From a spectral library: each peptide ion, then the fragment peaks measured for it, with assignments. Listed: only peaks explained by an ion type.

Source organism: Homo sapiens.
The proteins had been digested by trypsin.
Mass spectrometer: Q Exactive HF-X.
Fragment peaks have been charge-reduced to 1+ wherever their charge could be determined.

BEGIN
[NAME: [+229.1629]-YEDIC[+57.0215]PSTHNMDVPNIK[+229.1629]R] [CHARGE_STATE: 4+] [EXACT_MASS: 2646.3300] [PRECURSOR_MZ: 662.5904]
#Mass | I(rel) | Ion
102.055 | 5.9 | E immonium
110.071 | 43.5 | H immonium
133.043 | 41.8 | C(cam) immonium
136.076 | 8.1 | Y immonium
175.119 | 21.4 | y1
230.170 | 40.2 | intact tag
239.114 | 5.7 | internal-TH
252.109 | 7.3 | internal-HN
393.233 | 5.0 | b1
498.176 | 4.5 | internal-HNMD
522.276 | 8.6 | b2
637.304 | 100.0 | b3
750.387 | 46.7 | b4
839.530 | 11.5 | y5-NH3
856.557 | 27.6 | y5
882.425 | 10.3 | a5
910.418 | 28.9 | b5
955.625 | 83.5 | y6
1070.649 | 12.0 | y7
1177.537 | 4.7 | b8-H2O
1201.693 | 18.9 | y8
1298.711 | 6.7 | y9-NH3
1315.736 | 52.6 | y9
1452.795 | 39.1 | y10
1553.844 | 13.5 | y11
1640.880 | 13.0 | y12
1692.721 | 5.6 | b12
1720.907 | 4.8 | y13-NH3
1737.928 | 33.1 | y13
1897.957 | 4.6 | y14
END
Estimated probability: 0.99

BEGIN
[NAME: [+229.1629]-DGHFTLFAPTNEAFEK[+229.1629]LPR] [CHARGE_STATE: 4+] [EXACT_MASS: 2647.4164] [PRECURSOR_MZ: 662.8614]
#Mass | I(rel) | Ion
110.071 | 44.4 | H immonium
120.081 | 71.1 | F immonium
175.119 | 19.7 | y1
187.144 | 5.5 | internal-TL-CO
197.129 | 6.9 | internal-TL-H2O
215.139 | 4.7 | internal-TL
230.170 | 100.0 | intact tag
272.172 | 7.9 | y2
345.197 | 9.0 | b1
402.219 | 16.4 | b2
511.283 | 45.3 | a3
539.278 | 73.7 | b3
686.347 | 12.1 | b4
742.516 | 6.1 | y4
769.384 | 48.7 | b5-H2O
787.394 | 27.0 | b5
882.468 | 4.7 | b6-H2O
900.479 | 6.3 | b6
1089.664 | 6.1 | y7
1433.799 | 6.3 | y10
END
Estimated probability: 0.99

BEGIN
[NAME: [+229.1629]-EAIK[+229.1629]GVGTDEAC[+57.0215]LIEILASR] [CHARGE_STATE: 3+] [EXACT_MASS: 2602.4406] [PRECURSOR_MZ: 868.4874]
#Mass | I(rel) | Ion
133.043 | 5.5 | C(cam) immonium
175.119 | 27.4 | y1
230.170 | 51.8 | intact tag
245.124 | 6.7 | y2-NH3
262.151 | 7.1 | y2
316.161 | 6.9 | y3-NH3
331.217 | 10.8 | a1
333.188 | 10.9 | y3
359.212 | 27.2 | b1
430.250 | 25.8 | b2
446.272 | 14.0 | y4
543.333 | 19.2 | b3
559.356 | 32.2 | y5
688.399 | 24.2 | y6
801.485 | 27.6 | y7
872.597 | 6.2 | a4
900.592 | 18.4 | b4
914.566 | 5.1 | y8
957.613 | 28.6 | b5
1028.686 | 37.3 | a6
1056.682 | 37.5 | b6
1113.704 | 19.3 | b7
1329.778 | 100.0 | b9
END
Estimated probability: 0.99

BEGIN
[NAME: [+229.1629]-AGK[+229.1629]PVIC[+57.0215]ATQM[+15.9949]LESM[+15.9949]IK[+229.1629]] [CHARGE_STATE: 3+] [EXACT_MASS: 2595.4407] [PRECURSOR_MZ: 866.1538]
#Mass | I(rel) | Ion
230.170 | 56.5 | intact tag
273.212 | 12.0 | a1
301.207 | 10.0 | b1
376.275 | 63.1 | y1
489.359 | 33.1 | y2
572.397 | 25.1 | y3-CH4SO
659.429 | 56.7 | y4-CH4SO
687.491 | 15.8 | a3
715.487 | 46.6 | b3
723.428 | 21.0 | y4
788.472 | 39.2 | y5-CH4SO
852.470 | 15.4 | y5
883.612 | 35.5 | a5
901.556 | 29.0 | y6-CH4SO
911.607 | 63.1 | b5
965.556 | 10.4 | y6
996.697 | 26.4 | a6
1024.691 | 66.5 | b6
1048.591 | 13.6 | y7-CH4SO
1156.728 | 28.3 | a7
1176.649 | 5.8 | y8-CH4SO
1184.723 | 75.1 | b7
1255.760 | 69.0 | b8
1328.812 | 20.8 | a9
1338.798 | 22.1 | b9-H2O
1356.808 | 72.1 | b9
1456.871 | 31.4 | a10
1466.856 | 30.3 | b10-H2O
1484.866 | 100.0 | b10
1567.903 | 58.8 | b11-CH4SO
1631.903 | 24.7 | b11
1680.987 | 15.3 | b12-CH4SO
1744.985 | 8.7 | b12
1810.031 | 22.9 | b13-CH4SO
1874.028 | 9.0 | b13
1897.062 | 7.5 | b14-CH4SO
2596.437 | 6.8 | parent
END
Estimated probability: 0.99